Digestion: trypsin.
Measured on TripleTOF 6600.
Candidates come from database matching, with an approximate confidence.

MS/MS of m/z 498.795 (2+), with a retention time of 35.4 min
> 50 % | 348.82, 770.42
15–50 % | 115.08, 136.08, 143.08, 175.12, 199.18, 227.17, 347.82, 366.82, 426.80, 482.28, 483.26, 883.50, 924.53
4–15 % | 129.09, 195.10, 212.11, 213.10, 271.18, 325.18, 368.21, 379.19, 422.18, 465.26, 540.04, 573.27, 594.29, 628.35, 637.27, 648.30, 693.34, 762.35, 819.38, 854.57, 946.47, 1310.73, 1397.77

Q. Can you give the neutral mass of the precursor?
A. 995.575 Da, from (m/z − 1.00728) × 2.

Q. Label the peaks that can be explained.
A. 175.12: y(1) +R | 628.35: y(5) | 770.42: y(7) +AA | 883.50: y(8) +I | 271.18: y(2)-NH3 | 482.28: y(4)-NH3 | 199.18: a(2) | 325.18: PNL internal

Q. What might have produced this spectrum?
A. IIAAEPNLR (confidence 0.95)

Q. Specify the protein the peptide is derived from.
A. Tryptophan biosynthesis protein TrpCF (trpC, P06560), residues 305 to 313.

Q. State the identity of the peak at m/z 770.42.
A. You are looking at y(7) at m/z 770.42, which corresponds to the last 7 residues (AAEPNLR), charge 1+.

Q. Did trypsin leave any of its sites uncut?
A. No, none.

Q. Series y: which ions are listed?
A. y1, y5, y7 and y8.